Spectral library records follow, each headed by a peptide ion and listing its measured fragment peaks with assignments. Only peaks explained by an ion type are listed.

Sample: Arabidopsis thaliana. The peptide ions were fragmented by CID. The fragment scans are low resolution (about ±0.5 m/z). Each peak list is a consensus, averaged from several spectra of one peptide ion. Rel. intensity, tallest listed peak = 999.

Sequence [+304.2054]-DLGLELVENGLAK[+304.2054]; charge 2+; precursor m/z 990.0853
420.34|986 b1
451.34|999 y1
522.29|451 y2
590.37|391 b3
692.60|311 y4
703.60|271 b4
832.44|770 b5
833.43|352 b5 isotope
918.57|281 y6-NH3
945.51|654 b6
1044.57|852 b7
1147.58|542 y8
1173.67|507 b8
1327.91|158 b10-NH3
1344.76|150 b10
1457.88|538 b11
1528.94|831 b12
1529.85|488 b12 isotope
1559.99|750 y12
1561.02|389 y12 isotope
Assignment confidence: almost certain

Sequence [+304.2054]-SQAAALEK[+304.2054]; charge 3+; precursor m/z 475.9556
331.78|172 b4++
367.29|453 b5++
382.76|42 y4++
418.20|223 y5++
423.83|626 b6++
451.31|999 y1
452.37|151 y1 isotope
488.50|273 b7++
580.40|664 y2
581.34|133 y2 isotope
591.28|81 b3
662.37|230 b4
693.41|154 y3
694.55|42 y3 isotope
733.42|636 b5
734.51|130 b5 isotope
846.56|73 b6
Assignment confidence: almost certain